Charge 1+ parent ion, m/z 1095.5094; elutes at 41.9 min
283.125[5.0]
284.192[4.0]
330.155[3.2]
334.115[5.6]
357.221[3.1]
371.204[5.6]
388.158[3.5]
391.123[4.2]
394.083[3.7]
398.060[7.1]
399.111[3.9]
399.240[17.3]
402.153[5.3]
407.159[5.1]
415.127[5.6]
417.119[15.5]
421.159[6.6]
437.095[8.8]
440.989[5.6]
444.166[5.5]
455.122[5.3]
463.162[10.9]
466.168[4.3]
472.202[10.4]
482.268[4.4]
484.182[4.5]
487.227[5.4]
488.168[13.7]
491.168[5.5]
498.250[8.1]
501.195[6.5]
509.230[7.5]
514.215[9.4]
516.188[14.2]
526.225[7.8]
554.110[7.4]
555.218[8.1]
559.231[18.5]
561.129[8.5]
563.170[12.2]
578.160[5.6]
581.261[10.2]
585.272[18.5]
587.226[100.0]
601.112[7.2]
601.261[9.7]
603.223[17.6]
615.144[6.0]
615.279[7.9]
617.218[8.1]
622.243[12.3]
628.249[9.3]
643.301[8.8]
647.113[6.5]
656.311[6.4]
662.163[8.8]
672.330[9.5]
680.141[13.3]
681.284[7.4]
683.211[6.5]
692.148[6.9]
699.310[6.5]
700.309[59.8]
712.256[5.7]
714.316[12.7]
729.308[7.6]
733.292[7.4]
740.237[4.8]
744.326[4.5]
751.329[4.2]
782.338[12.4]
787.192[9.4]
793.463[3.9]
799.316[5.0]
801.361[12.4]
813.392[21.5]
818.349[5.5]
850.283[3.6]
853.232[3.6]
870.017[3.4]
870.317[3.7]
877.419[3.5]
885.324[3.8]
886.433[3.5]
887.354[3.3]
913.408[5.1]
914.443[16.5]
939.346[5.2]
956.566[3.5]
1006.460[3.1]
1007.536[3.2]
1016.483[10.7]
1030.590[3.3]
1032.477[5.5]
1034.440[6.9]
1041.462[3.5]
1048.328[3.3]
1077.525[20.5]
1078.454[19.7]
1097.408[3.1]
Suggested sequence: DADDVAILTY [99%]
Calculated mass: 1094.5132 Da
Cleavages seen: 6 of 9
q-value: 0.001
Protein: Telomeric repeat-binding factor 2-interacting protein 1 (TERF2IP, Q9NYB0)
Position in protein: 138-147
Neutral mass: 1094.502 Da
Labelled peaks: y2+ (283.125); b4+ (417.119); b5+ (516.188); b6+ (587.226); b7+ (700.309); b8+ (813.392); b9+ (914.443); a6+ (559.231); a9+ (886.433); internal VAI (284.192)

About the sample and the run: The sample was obtained from Homo sapiens. The study maps the HLA class I immunopeptidome of mesothelioma to find candidate vaccine antigens such as cancer-testis antigens, endogenous retrovirus peptides and modified peptides. This deposit holds four pleural effusion cell samples, one per patient with epithelioid mesothelioma, each analysed once; there is no control group. Recorded for this sample: material: pleural effusion cells; clinical group: epithelioid malignant pleural mesothelioma; extract: HLA class I peptides (W6/32 immunoprecipitation). No digest: the peptides were measured without adding a protease. MS/MS acquired on Bruker Daltonics timsTOF series.